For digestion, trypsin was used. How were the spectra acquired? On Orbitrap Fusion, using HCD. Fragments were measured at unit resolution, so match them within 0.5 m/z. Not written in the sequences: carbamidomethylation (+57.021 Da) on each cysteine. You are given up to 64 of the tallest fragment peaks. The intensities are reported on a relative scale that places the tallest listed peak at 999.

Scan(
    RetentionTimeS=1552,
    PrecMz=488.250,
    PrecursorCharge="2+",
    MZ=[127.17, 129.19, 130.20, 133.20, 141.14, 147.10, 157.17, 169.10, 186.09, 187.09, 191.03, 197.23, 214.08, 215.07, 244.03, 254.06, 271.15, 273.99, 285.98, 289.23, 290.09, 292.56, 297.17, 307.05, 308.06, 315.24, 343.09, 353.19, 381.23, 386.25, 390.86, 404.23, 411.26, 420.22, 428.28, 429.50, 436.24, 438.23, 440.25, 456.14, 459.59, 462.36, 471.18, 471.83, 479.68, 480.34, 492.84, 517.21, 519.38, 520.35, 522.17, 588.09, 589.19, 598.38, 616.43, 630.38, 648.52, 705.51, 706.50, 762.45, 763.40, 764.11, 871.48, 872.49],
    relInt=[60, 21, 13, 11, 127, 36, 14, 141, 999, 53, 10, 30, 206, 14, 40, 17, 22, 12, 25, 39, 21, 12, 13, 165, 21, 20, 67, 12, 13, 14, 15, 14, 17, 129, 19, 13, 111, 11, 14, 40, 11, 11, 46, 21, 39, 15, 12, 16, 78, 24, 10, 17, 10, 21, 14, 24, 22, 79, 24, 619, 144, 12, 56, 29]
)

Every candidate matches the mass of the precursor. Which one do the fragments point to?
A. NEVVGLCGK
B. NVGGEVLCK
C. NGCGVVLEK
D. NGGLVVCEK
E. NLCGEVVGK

Selected: B, NVGGEVLCK.

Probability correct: 99%
Identified fragments: 129.19: y1-H2O+ | 147.10: y1+ | 186.09: a2+ | 197.23: b2-NH3+ | 214.08: b2+ | 271.15: b3+ | 289.23: y2-H2O+ | 307.05: y2+ | 420.22: y3+ | 519.38: y4+ | 520.35: y4+ 13C | 630.38: y5-H2O+ | 648.52: y5+ | 705.51: y6+ | 706.50: y6+ 13C | 762.45: y7+ | 763.40: y7+ 13C